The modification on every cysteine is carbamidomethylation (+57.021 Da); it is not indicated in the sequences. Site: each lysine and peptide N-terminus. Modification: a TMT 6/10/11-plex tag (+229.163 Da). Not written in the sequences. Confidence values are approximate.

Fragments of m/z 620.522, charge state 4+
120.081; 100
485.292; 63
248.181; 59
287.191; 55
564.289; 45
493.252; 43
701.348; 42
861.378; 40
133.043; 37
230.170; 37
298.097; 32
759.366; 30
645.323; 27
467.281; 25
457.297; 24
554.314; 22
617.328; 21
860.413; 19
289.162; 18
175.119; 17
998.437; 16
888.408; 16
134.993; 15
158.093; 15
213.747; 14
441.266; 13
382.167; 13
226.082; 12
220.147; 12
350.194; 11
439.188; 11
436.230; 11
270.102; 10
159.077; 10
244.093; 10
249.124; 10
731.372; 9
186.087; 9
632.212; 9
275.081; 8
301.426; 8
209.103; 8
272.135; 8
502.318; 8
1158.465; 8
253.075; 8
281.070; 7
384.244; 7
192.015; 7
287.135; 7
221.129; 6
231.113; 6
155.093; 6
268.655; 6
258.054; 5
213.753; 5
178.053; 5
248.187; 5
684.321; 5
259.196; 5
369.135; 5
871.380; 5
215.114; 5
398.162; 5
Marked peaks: 120.081 imm F; 485.292 b3+; 287.191 b1+; 564.289 y6+; 493.252 y5+; 701.348 y7+; 861.378 y8+; 133.043 imm C(cam); 230.170 cleaved tag; 298.097 CH internal; 759.366 b5+; 645.323 b4+; 467.281 b3-H2O+; 457.297 a3+; 617.328 a4+; 860.413 a6+; 289.162 y3+; 175.119 y1+; 998.437 y9+; 888.408 b6+; 158.093 y1-NH3+; 226.082 NE-H2O internal; 436.230 y4+; 270.102 CH-CO internal; 159.077 TG internal; 244.093 NE internal; 249.124 FT internal; 731.372 a5+; 186.087 GQ internal; 275.081 CN internal; 209.103 HA internal; 272.135 y3-NH3+; 1158.465 y10+; 384.244 b2+; 287.135 TGQ internal; 221.129 FT-CO internal; 231.113 FT-H2O internal; 684.321 y7-NH3+; 259.196 a1+; 369.135 CHA internal; 871.380 b6-NH3+; 215.114 y2-NH3+
Match: GPTCNEFTGQCHCHAGFGGR (near certain, 99%)
Monoisotopic mass: 2478.0579 Da
Bonds covered: 15 of 19
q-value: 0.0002
Protein match: Laminin subunit beta-2 (Lamb2, Q61292)
Residues: 1105-1124
Protein's organism: Mus musculus
Measured neutral mass: 2478.059 Da
Order not fixed by the main ion series: F7-Q10

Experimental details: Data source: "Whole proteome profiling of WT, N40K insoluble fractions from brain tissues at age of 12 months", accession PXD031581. The sample originates from Mus musculus. Recorded for this sample: run type: fraction series; material: hippocampus; time: 12 months of age; extract: RIPA-insoluble fraction (8 M urea, 2% SDS); tmt mix: wild type and N40K transgenic; fraction: 35. Proteolysis: trypsin. MS2 spectra: HCD, acquired on Q Exactive HF.